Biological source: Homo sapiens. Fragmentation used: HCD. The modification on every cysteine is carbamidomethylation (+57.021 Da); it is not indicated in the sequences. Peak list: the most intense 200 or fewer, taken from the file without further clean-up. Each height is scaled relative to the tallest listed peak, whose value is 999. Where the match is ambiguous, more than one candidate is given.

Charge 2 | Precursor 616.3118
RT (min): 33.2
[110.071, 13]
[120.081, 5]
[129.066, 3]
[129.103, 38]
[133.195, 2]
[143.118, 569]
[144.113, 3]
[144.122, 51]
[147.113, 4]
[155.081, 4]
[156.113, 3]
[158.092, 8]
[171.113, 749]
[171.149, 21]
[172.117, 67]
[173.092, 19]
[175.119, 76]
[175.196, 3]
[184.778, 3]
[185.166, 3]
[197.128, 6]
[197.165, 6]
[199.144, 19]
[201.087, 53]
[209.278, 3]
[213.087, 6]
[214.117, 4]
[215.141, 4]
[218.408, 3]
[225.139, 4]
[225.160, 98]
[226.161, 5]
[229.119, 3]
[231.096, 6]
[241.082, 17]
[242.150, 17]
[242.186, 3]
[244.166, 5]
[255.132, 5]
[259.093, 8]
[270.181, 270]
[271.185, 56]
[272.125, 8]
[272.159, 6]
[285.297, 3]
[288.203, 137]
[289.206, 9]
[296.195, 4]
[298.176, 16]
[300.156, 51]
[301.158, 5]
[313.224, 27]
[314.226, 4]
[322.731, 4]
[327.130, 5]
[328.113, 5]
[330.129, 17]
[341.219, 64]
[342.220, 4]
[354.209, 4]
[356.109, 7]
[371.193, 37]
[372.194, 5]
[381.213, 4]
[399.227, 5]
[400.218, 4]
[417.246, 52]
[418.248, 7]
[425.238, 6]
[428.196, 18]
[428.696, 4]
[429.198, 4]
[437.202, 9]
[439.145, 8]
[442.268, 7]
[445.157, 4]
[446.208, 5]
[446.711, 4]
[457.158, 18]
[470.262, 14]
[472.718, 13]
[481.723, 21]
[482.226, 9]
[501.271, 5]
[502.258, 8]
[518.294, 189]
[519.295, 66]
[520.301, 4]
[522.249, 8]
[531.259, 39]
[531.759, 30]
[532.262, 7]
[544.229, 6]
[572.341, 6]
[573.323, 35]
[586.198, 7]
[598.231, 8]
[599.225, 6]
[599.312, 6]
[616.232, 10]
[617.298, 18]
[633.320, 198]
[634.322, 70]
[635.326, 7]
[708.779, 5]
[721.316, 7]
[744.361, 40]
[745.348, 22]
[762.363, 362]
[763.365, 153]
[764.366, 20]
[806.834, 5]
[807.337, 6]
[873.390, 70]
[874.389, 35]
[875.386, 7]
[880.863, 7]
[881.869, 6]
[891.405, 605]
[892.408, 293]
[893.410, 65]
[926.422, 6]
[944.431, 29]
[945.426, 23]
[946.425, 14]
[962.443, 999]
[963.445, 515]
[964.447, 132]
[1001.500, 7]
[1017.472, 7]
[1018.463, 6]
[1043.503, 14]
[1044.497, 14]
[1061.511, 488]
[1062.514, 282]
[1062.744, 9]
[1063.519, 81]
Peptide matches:
* AVVAEEDTELR, probability 0.99
Modified residues: none | Formula: C51H86N14O21 | Theoretical neutral mass: 1230.6092 Da | Matched intensity: 91% | Backbone bonds with an ion: 9 of 10 | Protein match: Centrosomal protein 43 (CEP43, O95684) | Measured neutral mass: 1230.609 Da
Annotated peaks:
a2 143.118
a2 13C 144.122
y1-NH3 158.092
b2 171.113
VV-CO internal 171.149
b2 13C 172.117
AE-CO internal 173.092
y1 175.119
VV internal 199.144
AE internal 201.087
TE-H2O internal 213.087
TE internal 231.096
EE-H2O internal 241.082
a3 242.186
EE internal 259.093
b3 270.181
b3 13C 271.185
y2 288.203
y2 13C 289.206
VAE internal 300.156
VAE internal 13C 301.158
a4 313.224
a4 13C 314.226
AEE internal 330.129
b4 341.219
b4 13C 342.220
VVAE internal 399.227
y3-NH3 400.218
y3 417.246
y3 13C 418.248
VAEE internal 429.198
y7-H2O++ 437.202
a5 442.268
AEED internal 445.157
y7++ 446.208
y7++ 13C 446.711
b5 470.262
y8-H2O++ 472.718
y8++ 481.723
y8++ 13C 482.226
y4-NH3 501.271
y4 518.294
y4 13C 519.295
y4 13C2 520.301
y9-H2O++ 522.249
y9++ 531.259
y9++ 13C 531.759
y9++ 13C2 532.262
y5 633.320
y5 13C 634.322
y5 13C2 635.326
y6 762.363
y6 13C 763.365
y6 13C2 764.366
y7-H2O 873.390
y7-H2O 13C 874.389
y7-H2O 13C2 875.386
y7 891.405
y7 13C 892.408
y7 13C2 893.410
y8 962.443
y8 13C 963.445
y8 13C2 964.447
y9-H2O 1043.503
y9-H2O 13C 1044.497
y9 1061.511
y9 13C 1062.514
y9 13C2 1063.519